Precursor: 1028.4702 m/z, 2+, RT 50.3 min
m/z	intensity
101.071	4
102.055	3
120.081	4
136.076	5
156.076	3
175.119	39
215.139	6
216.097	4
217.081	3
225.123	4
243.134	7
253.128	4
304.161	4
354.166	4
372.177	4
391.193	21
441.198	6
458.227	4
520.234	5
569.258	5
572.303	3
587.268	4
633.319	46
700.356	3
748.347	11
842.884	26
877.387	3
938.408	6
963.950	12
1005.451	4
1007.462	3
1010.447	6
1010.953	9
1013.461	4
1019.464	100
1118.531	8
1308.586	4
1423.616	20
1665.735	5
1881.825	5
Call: ELESQISELQEDLESER with a sodium ion in place of a proton (+21.982 Da) (unlocalised)
Confidence: high, 90%
Other contenders: none
Protein: Myosin-9 (MYH9, P35579)
Explained peaks:
175.119 y1
304.161 y2
391.193 y3
520.234 y4
633.319 y5
748.347 y6
877.387 y7
1005.451 y8
1118.531 y9
842.884 y14++
963.950 y16++
243.134 b2
372.177 b3
587.268 b5
700.356 b6
938.408 b8
1308.586 b11
1423.616 b12
1665.735 b14
1881.825 b16
225.123 b2-H2O
354.166 b3-H2O
441.198 b4-H2O
569.258 b5-H2O
102.055 a1
215.139 a2
1019.464 prec-H2O++
216.097 int SQ
217.081 int ES
458.227 int LESQ
101.071 imm Q

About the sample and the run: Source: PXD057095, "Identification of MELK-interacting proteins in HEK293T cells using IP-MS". Organism of origin: Homo sapiens. Conditions of this sample: strain: HEK293T; material: cell lysate; extract: anti-FLAG immunoprecipitate, 3×FLAG peptide eluate; time: 48 h after transfection. Proteolysis was carried out with trypsin. Mass spectrometer: Q Exactive HF. Fragmentation method: HCD.